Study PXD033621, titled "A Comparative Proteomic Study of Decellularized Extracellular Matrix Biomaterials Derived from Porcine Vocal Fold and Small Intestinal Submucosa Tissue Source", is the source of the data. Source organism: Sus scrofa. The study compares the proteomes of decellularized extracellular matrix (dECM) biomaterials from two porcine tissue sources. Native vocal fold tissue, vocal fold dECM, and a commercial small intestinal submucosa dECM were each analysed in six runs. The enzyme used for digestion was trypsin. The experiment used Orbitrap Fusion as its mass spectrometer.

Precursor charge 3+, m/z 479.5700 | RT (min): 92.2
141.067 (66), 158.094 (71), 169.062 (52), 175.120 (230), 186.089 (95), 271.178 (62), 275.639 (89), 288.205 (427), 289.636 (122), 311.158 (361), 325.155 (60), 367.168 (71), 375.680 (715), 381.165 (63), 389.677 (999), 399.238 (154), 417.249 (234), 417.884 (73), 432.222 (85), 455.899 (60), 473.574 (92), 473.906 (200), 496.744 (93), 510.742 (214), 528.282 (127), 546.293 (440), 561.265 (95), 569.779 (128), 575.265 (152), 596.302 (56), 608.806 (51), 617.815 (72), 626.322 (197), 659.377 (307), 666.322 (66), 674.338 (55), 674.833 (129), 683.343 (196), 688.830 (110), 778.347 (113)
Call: SWSGRITC[+58.0055]AELR
Match confidence: high
Chemical formula: C60H97N19O20S
Precursor error: +0.3 ppm
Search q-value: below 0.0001
Stretches of unproven order: S1-R5, C8-A9
Annotated peaks: 175.120 [y1] | 288.205 [y2] | 417.249 [y3] | 325.155 [y5^2+] | 375.680 [y6^2+] | 432.222 [y7^2+] | 510.742 [b9^2+] | 575.265 [b10^2+] | 158.094 [y1-NH3] | 271.178 [y2-NH3] | 399.238 [y3-H2O] | 367.168 [y6-NH3^2+] | 473.574 [precursor-H2O^3+]